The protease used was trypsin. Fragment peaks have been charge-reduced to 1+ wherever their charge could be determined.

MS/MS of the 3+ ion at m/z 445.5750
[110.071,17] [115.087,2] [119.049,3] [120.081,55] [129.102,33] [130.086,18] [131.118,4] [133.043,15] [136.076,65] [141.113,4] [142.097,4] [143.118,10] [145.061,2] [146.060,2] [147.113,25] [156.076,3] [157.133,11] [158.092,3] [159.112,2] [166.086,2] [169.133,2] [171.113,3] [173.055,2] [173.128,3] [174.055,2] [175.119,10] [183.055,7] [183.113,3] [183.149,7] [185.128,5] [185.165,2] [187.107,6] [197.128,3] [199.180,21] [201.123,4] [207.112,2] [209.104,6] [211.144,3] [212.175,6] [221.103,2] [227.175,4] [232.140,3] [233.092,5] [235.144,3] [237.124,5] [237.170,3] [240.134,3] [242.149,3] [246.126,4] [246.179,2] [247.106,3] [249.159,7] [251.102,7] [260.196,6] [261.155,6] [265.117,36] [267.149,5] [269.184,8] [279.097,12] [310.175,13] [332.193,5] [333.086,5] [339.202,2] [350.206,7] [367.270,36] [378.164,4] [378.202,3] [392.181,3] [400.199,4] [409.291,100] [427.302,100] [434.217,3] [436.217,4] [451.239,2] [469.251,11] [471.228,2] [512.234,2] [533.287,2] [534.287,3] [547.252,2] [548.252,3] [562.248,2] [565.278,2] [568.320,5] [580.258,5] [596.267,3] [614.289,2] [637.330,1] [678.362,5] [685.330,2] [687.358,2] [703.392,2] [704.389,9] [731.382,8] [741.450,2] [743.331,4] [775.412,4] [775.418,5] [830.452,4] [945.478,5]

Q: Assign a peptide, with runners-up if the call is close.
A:
  ILYDVYVHANK [0.99]

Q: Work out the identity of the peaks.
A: imm(H) 110.071 | y1-H2O 129.102 | y1-NH3 130.086 | imm(Y) 136.076 | y1 147.113 | a2 199.180 | b2 227.175 | y2 261.155 | y3 332.193 | int. YDV 378.164 | int. LYD 392.181 | int. YVH 400.199 | y4-H2O 451.239 | y4 469.251 | y5 568.320 | y6 731.382 | y7 830.452 | y8 945.478

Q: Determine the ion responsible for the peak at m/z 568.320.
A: You are looking at y5 at m/z 568.320, which corresponds to the last 5 residues (VHANK), charge 1+.

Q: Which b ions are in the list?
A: b2.

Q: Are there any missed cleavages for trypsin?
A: Zero.